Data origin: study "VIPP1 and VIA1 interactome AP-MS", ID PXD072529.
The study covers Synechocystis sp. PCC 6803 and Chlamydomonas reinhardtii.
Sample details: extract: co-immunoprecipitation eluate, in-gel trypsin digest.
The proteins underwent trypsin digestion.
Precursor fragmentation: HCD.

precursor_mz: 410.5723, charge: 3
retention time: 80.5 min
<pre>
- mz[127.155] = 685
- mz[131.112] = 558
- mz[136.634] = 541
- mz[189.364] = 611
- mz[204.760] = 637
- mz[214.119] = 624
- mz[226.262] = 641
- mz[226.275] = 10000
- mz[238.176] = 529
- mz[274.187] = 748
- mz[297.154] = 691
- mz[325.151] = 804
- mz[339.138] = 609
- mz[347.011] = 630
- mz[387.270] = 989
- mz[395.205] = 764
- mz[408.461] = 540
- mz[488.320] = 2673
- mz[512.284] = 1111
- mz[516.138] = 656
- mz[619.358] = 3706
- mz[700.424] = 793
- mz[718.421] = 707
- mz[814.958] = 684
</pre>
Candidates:
#1 QAAAAVVMTLVR - highly likely
Modified residues: none
Elemental formula: C53H96N16O15S
Share of listed intensity explained: 42%
Bonds covered: 5 of 11
Measured neutral mass: 1228.695 Da
Fragment assignments: 214.12 = internal-AAA | 274.19 = y2 | 325.15 = b4-NH3 | 387.27 = y3 | 395.21 = b5-H2O | 488.32 = y4 | 512.28 = b6 | 619.36 = y5 | 700.42 = y6-H2O | 718.42 = y6